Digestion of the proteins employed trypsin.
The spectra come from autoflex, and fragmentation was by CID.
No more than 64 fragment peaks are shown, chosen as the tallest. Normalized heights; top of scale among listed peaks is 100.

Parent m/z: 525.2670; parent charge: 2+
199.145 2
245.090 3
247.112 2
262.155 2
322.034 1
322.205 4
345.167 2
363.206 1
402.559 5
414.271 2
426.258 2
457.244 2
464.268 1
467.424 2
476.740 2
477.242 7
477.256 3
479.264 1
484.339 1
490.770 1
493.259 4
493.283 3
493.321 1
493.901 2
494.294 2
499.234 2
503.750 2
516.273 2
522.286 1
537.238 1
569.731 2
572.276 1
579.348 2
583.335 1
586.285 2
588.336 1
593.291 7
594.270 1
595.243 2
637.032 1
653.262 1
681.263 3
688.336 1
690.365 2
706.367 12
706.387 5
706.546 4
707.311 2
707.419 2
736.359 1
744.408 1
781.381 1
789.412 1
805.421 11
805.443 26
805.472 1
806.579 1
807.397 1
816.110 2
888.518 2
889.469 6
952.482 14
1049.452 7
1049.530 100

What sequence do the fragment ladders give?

Given a precursor m/z of 525.2670 and a charge of 2+, the neutral mass equals 1048.519 Da.

y ladder, read from the C-terminal end, beginning with water plus a proton (19.018):
y2 262.155: +243.137 = possibly D + K, or R + S
y3 363.206: +101.051 = T
y5 593.291: +230.085 = possibly E + T
y6 706.367: +113.076 = L/I
y7 805.443: +99.076 = V
y8 952.482: +147.039 = M(+15.99)
Intact peptide (MH+) less the final y ion: 97.04 = P

Starting from a proton (1.007), the b series reads from the N-terminus:
b? 457.244: +456.237 = a stretch that the mass alone does not identify
b? 586.285: +129.041 = E

b 586.285 plus y 363.206 differs from the neutral mass plus two protons by 101.04 = T

So far the sequence reads PM(+15.99)VLETT<243.137>, with masses in place of the unread parts. Mass does not tell L from I, so L stands for either.

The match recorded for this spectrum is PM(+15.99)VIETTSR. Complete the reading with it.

243.137: SR, 243.133 by calculation
Total: 1048.522 Da calculated, 1048.519 Da from the precursor.

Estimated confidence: 0.99
Ion assignments: 1049.53 (prec); 805.44 (y7); 952.48 (y8); 706.37 (y6); 593.29 (y5); 262.16 (y2); 516.27 (prec-H2O^2+); 586.29 (b5); 476.74 (y8^2+); 457.24 (b4); 363.21 (y3)